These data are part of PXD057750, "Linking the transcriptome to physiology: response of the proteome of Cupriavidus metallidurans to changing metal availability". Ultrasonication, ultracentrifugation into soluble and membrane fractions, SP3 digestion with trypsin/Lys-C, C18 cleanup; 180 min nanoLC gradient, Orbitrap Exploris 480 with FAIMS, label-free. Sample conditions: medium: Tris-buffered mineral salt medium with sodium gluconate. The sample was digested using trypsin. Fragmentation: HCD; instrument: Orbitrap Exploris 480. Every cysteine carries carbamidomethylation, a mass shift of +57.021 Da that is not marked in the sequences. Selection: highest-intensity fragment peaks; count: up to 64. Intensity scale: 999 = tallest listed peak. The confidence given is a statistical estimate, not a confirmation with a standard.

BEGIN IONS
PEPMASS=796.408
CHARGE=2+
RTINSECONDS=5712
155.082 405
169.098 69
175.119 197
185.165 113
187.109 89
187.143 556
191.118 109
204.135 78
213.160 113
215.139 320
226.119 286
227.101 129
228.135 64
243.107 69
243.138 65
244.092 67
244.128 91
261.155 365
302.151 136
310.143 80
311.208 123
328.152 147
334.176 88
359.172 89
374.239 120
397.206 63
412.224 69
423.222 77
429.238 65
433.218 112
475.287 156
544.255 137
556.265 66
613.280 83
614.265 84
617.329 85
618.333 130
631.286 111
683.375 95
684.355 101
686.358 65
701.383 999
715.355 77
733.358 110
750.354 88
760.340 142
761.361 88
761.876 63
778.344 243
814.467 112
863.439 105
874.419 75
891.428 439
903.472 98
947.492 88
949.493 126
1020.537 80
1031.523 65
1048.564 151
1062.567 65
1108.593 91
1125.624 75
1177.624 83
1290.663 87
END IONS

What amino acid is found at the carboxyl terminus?
The residue is lysine (K).

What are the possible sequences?
PGFGGQSFIPETLNK
Certainty: 0.99

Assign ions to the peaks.
155.082: b2, 187.143: internal TL-CO, 215.139: internal TL, 227.101: internal PE, 228.135: internal LN, 243.107: internal GGQ, 244.128: y2-NH3, 261.155: y2, 302.151: b3, 328.152: internal PET, 359.172: b4, 374.239: y3, 475.287: y4, 544.255: b6, 613.280: b7-H2O, 614.265: b7-NH3, 617.329: y11(2+), 631.286: b7, 683.375: y6-H2O, 684.355: y6-NH3, 701.383: y6, 750.354: a8, 760.340: b8-H2O, 778.344: b8, 814.467: y7, 863.439: a9, 874.419: b9-NH3, 891.428: b9, 1048.564: y9, 1290.663: y12

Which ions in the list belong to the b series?
b2, b3, b4, b6, b7, b8 and b9.

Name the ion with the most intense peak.
m/z 701.383 is due to y6, that is, the last 6 residues (PETLNK), charge 1+.

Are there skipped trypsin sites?
Zero.